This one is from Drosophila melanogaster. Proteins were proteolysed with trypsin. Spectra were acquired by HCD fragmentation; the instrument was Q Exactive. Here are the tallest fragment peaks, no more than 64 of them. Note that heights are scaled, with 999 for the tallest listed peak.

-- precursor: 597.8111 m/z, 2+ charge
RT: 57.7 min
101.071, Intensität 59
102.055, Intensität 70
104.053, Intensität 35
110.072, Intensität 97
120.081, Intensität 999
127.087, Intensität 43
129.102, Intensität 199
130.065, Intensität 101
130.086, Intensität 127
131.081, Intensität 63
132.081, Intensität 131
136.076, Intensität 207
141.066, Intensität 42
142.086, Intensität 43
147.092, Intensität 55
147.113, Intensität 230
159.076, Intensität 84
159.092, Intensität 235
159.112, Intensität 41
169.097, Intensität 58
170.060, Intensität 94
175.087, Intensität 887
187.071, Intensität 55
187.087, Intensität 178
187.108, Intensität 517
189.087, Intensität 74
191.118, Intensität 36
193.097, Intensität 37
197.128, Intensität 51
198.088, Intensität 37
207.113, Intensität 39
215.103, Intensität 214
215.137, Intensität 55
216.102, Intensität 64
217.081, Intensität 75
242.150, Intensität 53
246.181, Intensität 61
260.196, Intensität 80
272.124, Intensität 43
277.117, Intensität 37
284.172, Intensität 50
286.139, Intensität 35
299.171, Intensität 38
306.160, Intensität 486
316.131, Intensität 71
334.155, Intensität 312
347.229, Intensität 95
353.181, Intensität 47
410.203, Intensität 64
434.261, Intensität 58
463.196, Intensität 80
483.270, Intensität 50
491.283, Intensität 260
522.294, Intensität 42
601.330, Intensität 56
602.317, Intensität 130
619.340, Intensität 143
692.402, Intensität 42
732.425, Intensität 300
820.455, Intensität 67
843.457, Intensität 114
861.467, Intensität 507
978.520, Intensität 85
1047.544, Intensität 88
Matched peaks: immonium Q 101.071 | immonium E 102.055 | immonium F 120.081 | y1-H2O 129.102 | y1-NH3 130.086 | y1 147.113 | immonium W 159.092 | int(LQ) 242.150 | y2 260.196 | int(LQG) 299.171 | a2 306.160 | int(WE) 316.131 | b2 334.155 | y3 347.229 | y4 434.261 | b3 463.196 | y5 491.283 | y6-H2O 601.330 | y6-NH3 602.317 | y6 619.340 | y7 732.425 | y8-H2O 843.457 | y8 861.467 | y9 1047.544
Best match: FWELQGSSLK (confidence 0.99)
Mods: none | Chemical formula: C56H83N13O16 | Calculated monoisotopic mass: 1193.6081 Da | Intensity explained: 54% | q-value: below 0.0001 | Source protein: Lysine-specific demethylase 5 (Kdm5, Q9VMJ7) | Residues: 239-248 | Neutral mass: 1193.608 Da | Residues the ladder does not order: none